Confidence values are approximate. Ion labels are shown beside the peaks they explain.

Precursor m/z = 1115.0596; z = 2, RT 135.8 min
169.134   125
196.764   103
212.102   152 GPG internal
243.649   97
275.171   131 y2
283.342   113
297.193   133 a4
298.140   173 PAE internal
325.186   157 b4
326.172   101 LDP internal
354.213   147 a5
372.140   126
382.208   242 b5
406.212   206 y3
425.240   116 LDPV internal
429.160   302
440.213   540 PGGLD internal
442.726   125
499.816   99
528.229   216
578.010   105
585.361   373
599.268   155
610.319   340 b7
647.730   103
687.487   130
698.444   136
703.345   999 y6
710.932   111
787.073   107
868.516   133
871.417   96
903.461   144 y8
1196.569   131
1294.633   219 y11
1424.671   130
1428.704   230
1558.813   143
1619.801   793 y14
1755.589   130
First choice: IGPGGLDPVEVYESLPAEMQK
Confidence in the match: 90%
Runners-up: n/a
Modified residues: none
Calculated mass: 2228.1035 Da
Matched intensity: 57%
Bond coverage: 8 of 20
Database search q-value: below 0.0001
Measured neutral mass: 2228.105 Da
Order not shown by the fragments: I1-G4, L6-D7, P8-E10, V11-E13, S14-L15, P16-E18, Q20-K21

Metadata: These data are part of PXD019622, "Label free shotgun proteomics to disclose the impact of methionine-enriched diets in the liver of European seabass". This sample is of Dicentrarchus labrax origin. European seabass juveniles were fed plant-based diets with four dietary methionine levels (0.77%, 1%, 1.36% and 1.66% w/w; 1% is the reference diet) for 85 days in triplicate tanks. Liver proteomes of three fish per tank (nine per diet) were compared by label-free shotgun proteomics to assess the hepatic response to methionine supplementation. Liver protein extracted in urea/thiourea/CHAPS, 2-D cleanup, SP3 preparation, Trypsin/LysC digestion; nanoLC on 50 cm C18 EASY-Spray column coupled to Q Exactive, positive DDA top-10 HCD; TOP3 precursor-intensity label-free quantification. Proteolysis: trypsin. Acquisition instrument: Q Exactive.